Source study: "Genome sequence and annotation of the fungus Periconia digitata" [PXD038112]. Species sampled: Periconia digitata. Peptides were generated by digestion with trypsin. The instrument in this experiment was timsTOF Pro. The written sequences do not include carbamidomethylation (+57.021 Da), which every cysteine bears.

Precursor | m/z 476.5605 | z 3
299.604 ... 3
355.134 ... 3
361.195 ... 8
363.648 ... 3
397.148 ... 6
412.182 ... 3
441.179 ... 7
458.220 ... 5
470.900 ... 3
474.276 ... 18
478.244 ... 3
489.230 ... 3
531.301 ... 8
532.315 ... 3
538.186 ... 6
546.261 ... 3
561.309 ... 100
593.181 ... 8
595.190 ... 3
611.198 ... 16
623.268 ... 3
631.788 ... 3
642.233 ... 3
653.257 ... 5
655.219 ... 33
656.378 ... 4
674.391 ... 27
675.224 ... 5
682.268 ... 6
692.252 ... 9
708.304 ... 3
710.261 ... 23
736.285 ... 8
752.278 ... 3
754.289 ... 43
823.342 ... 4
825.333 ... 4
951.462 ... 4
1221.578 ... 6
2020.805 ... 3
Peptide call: TSQQEGVLSLWR + an aluminium ion in place of three protons (+23.958 Da) (site open)
Est. probability: 40%
Other contenders: anything else (confidence 60%)
Precursor neutral mass: 1426.660 Da
Interpreted peaks:
| m/z | ion |
|---|---|
| 361.195 | y2 |
| 474.276 | y3 |
| 561.309 | y4 |
| 674.391 | y5 |
| 655.219 | b6 |
| 754.289 | b7 |
| 656.378 | y5-18 |
| 1221.578 | y10-18 |